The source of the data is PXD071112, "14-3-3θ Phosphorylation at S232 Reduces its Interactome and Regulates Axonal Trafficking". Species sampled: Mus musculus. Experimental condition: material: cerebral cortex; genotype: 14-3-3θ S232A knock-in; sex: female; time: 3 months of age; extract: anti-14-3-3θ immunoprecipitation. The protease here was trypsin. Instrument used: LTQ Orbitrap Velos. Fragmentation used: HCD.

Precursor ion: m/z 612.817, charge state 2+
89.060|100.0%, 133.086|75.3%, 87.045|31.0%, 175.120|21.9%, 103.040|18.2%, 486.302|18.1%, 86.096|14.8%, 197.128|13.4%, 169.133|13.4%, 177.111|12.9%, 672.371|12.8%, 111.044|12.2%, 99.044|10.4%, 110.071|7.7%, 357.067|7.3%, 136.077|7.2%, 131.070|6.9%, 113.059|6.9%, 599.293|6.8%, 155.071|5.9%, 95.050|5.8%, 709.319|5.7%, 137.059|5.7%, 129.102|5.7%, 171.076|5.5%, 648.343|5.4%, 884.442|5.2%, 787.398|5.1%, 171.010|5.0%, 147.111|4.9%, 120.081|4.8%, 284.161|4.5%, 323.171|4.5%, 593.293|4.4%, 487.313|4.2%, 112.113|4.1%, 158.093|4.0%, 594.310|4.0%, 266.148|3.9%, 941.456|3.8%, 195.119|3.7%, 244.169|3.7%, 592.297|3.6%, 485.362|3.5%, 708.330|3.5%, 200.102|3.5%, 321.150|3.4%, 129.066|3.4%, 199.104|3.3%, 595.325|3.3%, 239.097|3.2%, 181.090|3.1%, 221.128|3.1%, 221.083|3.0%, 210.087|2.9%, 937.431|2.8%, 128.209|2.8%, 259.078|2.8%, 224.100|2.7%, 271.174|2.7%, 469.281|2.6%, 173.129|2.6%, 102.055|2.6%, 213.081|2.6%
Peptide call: [Delta:H(2)C(2)]-LGSGPDGEPTIR [probable]
Modified residues: an acetaldehyde adduct on the N-terminus
Theoretical neutral mass: 1223.6146 Da
Backbone bonds with an ion: 8 of 11
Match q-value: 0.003
Protein match: Protein kinase C gamma type (Prkcg, P63318)
Residues: 598-609
Measured neutral mass: 1223.619 Da
Fragment annotation:
| m/z | ion |
|---|---|
| 86.096 | immonium L/I |
| 102.055 | immonium E |
| 112.113 | a1 |
| 158.093 | y1-NH3 |
| 169.133 | a2 |
| 175.120 | y1 |
| 197.128 | b2 |
| 266.148 | b3-H2O |
| 271.174 | y2-NH3 |
| 284.161 | b3 |
| 323.171 | b4-H2O |
| 469.281 | y4-NH3 |
| 486.302 | y4 |
| 672.371 | y6 |
| 787.398 | y7 |
| 884.442 | y8 |
| 937.431 | b10 |
| 941.456 | y9 |